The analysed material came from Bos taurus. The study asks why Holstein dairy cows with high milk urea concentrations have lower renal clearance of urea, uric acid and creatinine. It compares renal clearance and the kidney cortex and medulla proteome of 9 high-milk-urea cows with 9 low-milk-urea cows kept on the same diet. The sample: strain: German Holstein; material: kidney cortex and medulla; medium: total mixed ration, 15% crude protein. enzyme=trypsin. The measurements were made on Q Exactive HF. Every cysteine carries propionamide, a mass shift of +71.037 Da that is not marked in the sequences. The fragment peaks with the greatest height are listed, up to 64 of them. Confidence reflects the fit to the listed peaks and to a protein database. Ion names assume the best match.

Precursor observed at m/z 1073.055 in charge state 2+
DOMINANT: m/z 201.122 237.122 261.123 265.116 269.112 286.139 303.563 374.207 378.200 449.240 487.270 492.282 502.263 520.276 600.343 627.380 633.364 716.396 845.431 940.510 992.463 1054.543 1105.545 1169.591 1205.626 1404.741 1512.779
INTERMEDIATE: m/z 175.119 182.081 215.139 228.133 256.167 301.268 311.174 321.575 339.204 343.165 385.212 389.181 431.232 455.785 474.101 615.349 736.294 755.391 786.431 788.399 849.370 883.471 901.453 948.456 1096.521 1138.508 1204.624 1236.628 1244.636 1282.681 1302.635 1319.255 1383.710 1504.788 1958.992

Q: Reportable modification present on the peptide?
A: Nope.

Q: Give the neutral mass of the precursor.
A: Mass (neutral) 2144.095 Da, computed as (m/z − 1.00728) × 2.

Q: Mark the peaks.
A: 182.08 [y1 +Y], 269.11 [y2 +S], 755.39 [y6], 940.51 [y8 +GK], 1054.54 [y9 +N], 1169.59 [y10 +D], 1282.68 [y11 +L], 1383.71 [y12 +T], 1512.78 [y13 +E], 265.12 [b2 +TY], 378.20 [b3 +L], 449.24 [b4 +A], 520.28 [b5 +A], 633.36 [b6 +L], 1205.63 [b11], 431.23 [b4-H2O], 502.26 [b5-H2O], 615.35 [b6-H2O], 845.43 [b8-H2O], 1244.64 [b12-H2O], 237.12 [a2], 492.28 [a5], 201.12 [internal-IS], 215.14 [internal-TL], 256.17 [internal-LAA], 261.12 [internal-PY], 374.21 [internal-PYI]

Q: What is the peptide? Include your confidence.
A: TYLAALETLDNGKPYIISY
How sure: near certain

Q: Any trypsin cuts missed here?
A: There are none.

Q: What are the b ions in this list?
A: b2, b3, b4, b5, b6 and b11.

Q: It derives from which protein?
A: Aldehyde dehydrogenase, mitochondrial (ALDH2, P20000), residues 120 to 138.

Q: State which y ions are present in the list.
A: y1, y2, y6, y8, y9, y10, y11, y12 and y13.